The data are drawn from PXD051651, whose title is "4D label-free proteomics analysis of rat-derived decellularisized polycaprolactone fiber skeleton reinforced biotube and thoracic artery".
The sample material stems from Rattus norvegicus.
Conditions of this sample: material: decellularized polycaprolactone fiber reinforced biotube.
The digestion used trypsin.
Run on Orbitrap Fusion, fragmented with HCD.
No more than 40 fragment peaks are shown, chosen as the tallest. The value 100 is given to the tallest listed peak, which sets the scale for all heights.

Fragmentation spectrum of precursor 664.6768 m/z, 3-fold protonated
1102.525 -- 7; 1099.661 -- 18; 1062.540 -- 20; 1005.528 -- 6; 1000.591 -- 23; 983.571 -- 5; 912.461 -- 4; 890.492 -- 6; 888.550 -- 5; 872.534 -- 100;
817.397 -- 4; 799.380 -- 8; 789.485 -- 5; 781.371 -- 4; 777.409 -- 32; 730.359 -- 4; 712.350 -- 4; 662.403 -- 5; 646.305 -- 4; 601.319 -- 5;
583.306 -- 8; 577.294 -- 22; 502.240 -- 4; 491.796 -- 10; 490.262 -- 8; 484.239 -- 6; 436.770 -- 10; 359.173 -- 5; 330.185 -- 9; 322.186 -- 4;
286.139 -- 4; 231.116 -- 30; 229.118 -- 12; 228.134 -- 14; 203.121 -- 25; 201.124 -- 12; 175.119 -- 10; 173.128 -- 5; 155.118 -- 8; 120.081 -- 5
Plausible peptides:
* VETATVESIGDLLSSSIDR (prob. 99%)
Modified residues: none
Chemical formula: C83H142N22O34
Calculated mass: 1991.0059 Da
Precursor mass error: +1.3 ppm
Share of listed intensity explained: 38%
Bond coverage: 11 of 18
Explained peaks:
1102.525 -- 7 = b(11); 1099.661 -- 18 = none; 1062.540 -- 20 = y(10); 1005.528 -- 6 = y(9); 1000.591 -- 23 = none; 983.571 -- 5 = none; 912.461 -- 4 = b(9)-H2O; 890.492 -- 6 = y(8); 888.550 -- 5 = none; 872.534 -- 100 = none;
817.397 -- 4 = b(8); 799.380 -- 8 = b(8)-H2O; 789.485 -- 5 = none; 781.371 -- 4 = none; 777.409 -- 32 = y(7); 730.359 -- 4 = b(7); 712.350 -- 4 = b(7)-H2O; 662.403 -- 5 = none; 646.305 -- 4 = none; 601.319 -- 5 = b(6);
583.306 -- 8 = b(6)-H2O; 577.294 -- 22 = y(5); 502.240 -- 4 = none; 491.796 -- 10 = none; 490.262 -- 8 = y(4); 484.239 -- 6 = b(5)-H2O; 436.770 -- 10 = none; 359.173 -- 5 = none; 330.185 -- 9 = none; 322.186 -- 4 = none;
286.139 -- 4 = int. IGD; 231.116 -- 30 = none; 229.118 -- 12 = b(2); 228.134 -- 14 = none; 203.121 -- 25 = none; 201.124 -- 12 = a(2); 175.119 -- 10 = y(1); 173.128 -- 5 = none; 155.118 -- 8 = none; 120.081 -- 5 = none
Further peaks fit a co-eluting peptide: VMVQPINLIFR [z=2] - b(2) = 231.116; y(2) = 322.186; b(3) = 330.185; y(5) = 662.403; y(7) = 872.534; y(8) = 1000.591; y(9) = 1099.661